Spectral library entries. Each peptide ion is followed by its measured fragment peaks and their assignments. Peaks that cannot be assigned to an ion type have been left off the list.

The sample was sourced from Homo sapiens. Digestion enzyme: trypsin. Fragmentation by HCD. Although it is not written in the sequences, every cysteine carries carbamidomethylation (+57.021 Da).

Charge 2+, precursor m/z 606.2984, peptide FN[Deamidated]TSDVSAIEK
120.082 [1.000] (F immonium)
129.104 [0.139] (y(1)-H2O)
130.088 [0.068] (y(1)-NH3)
147.114 [0.086] (y(1))
157.135 [0.034] (internal AI-CO)
171.078 [0.051] (internal TS-H2O)
185.130 [0.014] (internal AI)
189.089 [0.033] (internal TS)
199.074 [0.013] (internal N[Deamidated]T-H2O)
217.084 [0.033] (internal N[Deamidated]T)
243.135 [0.011] (internal IE)
258.147 [0.110] (y(2)-H2O)
263.105 [0.109] (b(2))
276.158 [0.074] (y(2))
302.140 [0.011] (internal SDV)
336.155 [0.011] (a(3))
346.142 [0.033] (b(3)-H2O)
364.154 [0.036] (b(3))
389.244 [0.071] (y(3))
419.145 [0.027] (internal N[Deamidated]TSD)
460.281 [0.047] (y(4))
547.314 [0.153] (y(5))
646.384 [0.131] (y(6))
761.411 [0.105] (y(7))
848.444 [0.220] (y(8))
949.488 [0.076] (y(9))
1064.522 [0.146] (y(10))
Match confidence: confident

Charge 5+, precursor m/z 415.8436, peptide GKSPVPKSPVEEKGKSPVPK
129.102 [1.000] (y(1)-H2O)
130.087 [0.054] (y(1)-NH3)
147.113 [0.056] (y(1))
168.113 [0.025] (b(2)-H2O)
169.096 [0.030] (b(2)-NH3)
186.124 [0.316] (b(2))
220.647 [0.054] (y(4) 2+)
226.155 [0.365] (y(2)-H2O)
244.166 [0.548] (y(2))
255.145 [0.103] (b(3)-H2O)
261.155 [0.033] (b(8) 3+)
266.149 [0.101] (internal SPV-H2O)
273.155 [0.058] (b(3))
284.160 [0.043] (internal SPV)
313.186 [0.038] (internal KSP)
352.198 [0.038] (b(4)-H2O)
370.208 [0.297] (b(4))
440.285 [0.142] (y(4))
451.268 [0.043] (b(5)-H2O)
469.277 [0.115] (b(5))
527.317 [0.029] (y(5))
536.309 [0.163] (y(15) 3+)
540.806 [0.110] (y(10)-H2O 2+)
549.810 [0.049] (y(10) 2+)
638.350 [0.047] (internal PKSPVE)
682.380 [0.105] (b(13) 2+)
691.389 [0.127] (y(13) 2+)
Match confidence: confident